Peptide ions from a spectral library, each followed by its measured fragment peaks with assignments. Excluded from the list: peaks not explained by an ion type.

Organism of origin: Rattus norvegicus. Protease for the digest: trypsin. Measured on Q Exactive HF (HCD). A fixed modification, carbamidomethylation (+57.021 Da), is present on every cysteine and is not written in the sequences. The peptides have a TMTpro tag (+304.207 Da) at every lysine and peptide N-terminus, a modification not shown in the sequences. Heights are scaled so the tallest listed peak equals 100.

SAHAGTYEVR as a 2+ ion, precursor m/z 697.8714
(274.188 100) [y2]
(175.119 78) [y1]
(463.284 35) [b2]
(392.247 28) [b1]
(600.343 27) [b3]
(406.223 26) [b6-H2O++]
(305.215 23) [intact tag]
(795.400 20) [y7]
(1003.500 16) [y9]
(572.348 16) [a3]
(364.704 15) [b5++]
(724.363 14) [y6]
(415.228 13) [b6++]
(561.282 13) [b8++]
(158.093 13) [y1-NH3]
(136.076 12) [imm. Y]
(932.458 12) [y8]
(257.161 9) [y2-NH3]
(364.252 9) [a1]
(671.379 8) [b4]
(566.295 8) [y4]
(280.141 6) [int(AHA)]
How sure: almost certain

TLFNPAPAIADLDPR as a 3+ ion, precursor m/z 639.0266
(272.171 100) [y2]
(780.458 39) [b4]
(519.346 27) [b2]
(120.081 25) [imm. F]
(175.119 20) [y1]
(666.415 20) [b3]
(169.097 15) [int(PA)]
(406.262 14) [b1]
(141.102 10) [int(PA-CO)]
(255.145 7) [y2-NH3]
(967.521 6) [y9]
(262.119 5) [int(FN)]
(752.463 5) [a4]
(305.214 5) [intact tag]
(501.336 4) [b2-H2O]
(254.161 3) [y2-H2O]
(282.181 3) [int(PAI)]
(491.351 3) [a2]
(468.245 3) [int(PAIAD)]
(158.093 2) [y1-NH3]
(378.267 1) [a1]
(353.218 1) [int(APAI)]
(686.347 1) [y6]
(500.283 1) [y4]
(300.155 1) [int(IAD)]
(948.548 1) [b6]
(212.103 1) [int(NP)]
(415.183 1) [int(ADLD)]
(157.109 1) [y1-H2O]
(877.510 1) [b5]
How sure: almost certain

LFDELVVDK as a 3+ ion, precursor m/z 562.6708
(809.436 100) [b4]
(680.393 58) [b3]
(451.320 53) [y1]
(566.346 51) [y2]
(418.298 43) [b1]
(665.415 29) [y3]
(305.214 26) [intact tag]
(922.520 23) [b5]
(781.441 17) [a4]
(120.081 15) [imm. F]
(565.366 15) [b2]
(390.303 12) [a1]
(245.077 9) [int(DE)]
(894.524 8) [a5]
(263.103 4) [int(FD)]
(764.483 3) [y4]
(548.336 2) [y2-H2O]
How sure: almost certain

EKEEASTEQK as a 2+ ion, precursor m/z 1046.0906
(305.214 100) [intact tag]
(451.320 98) [y1]
(434.257 57) [b1]
(579.378 46) [y2]
(1125.642 41) [b4 isotope]
(1124.641 38) [b4]
(866.555 30) [b2]
(562.352 27) [y2-NH3]
(708.419 26) [y3]
(995.598 26) [b3]
(561.368 23) [y2-H2O]
(896.495 19) [y5]
(406.260 17) [a1]
(1195.677 16) [b5]
(809.468 15) [y4]
(967.600 15) [a3]
(838.560 13) [a2]
(1512.794 12) [b8]
(967.533 11) [y6]
How sure: almost certain

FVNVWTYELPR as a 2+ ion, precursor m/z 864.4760
(452.283 100) [b1]
(665.394 92) [b3]
(255.145 83) [y2-NH3]
(764.463 76) [b4]
(385.256 74) [y3]
(136.076 73) [imm. Y]
(272.171 69) [y2]
(305.214 68) [intact tag]
(424.288 58) [a1]
(175.119 58) [y1]
(159.092 54) [imm. W]
(120.081 50) [imm. F]
(551.352 37) [b2]
(214.119 30) [int(VN)]
(1177.599 29) [y9]
(964.489 26) [y7]
(1276.668 26) [y10]
(778.409 21) [y6]
(265.118 21) [int(TY)]
(736.469 19) [a4]
(368.229 19) [y3-NH3]
(677.362 18) [y5]
(1063.558 17) [y8]
(158.092 17) [y1-NH3]
(293.113 17) [int(YE)]
(394.161 15) [int(TYE)]
(1033.579 14) [b6-H2O]
(237.123 14) [int(TY-CO)]
(950.541 14) [b5]
(1051.589 13) [b6]
(1160.576 12) [y9-NH3]
(514.298 12) [y4]
(270.124 11) [int(WT-H2O)]
(288.134 11) [int(WT)]
How sure: almost certain

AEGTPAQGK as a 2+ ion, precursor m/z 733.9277
(804.491 100) [y5]
(305.215 73) [intact tag]
(376.252 71) [b1]
(663.364 66) [b4]
(508.342 57) [y2]
(505.295 49) [b2]
(635.369 42) [a4]
(451.320 36) [y1]
(562.317 34) [b3]
(636.400 28) [y3]
(348.257 27) [a1]
(619.373 22) [y3-NH3]
(645.354 21) [b4-H2O]
(831.452 16) [b6]
(297.156 14) [int(PAQ)]
(962.561 14) [y7]
(959.510 14) [b7]
(477.299 10) [a2]
(707.437 9) [y4]
(1091.599 7) [y8]
(905.537 7) [y6]
(169.098 7) [int(PA)]
How sure: almost certain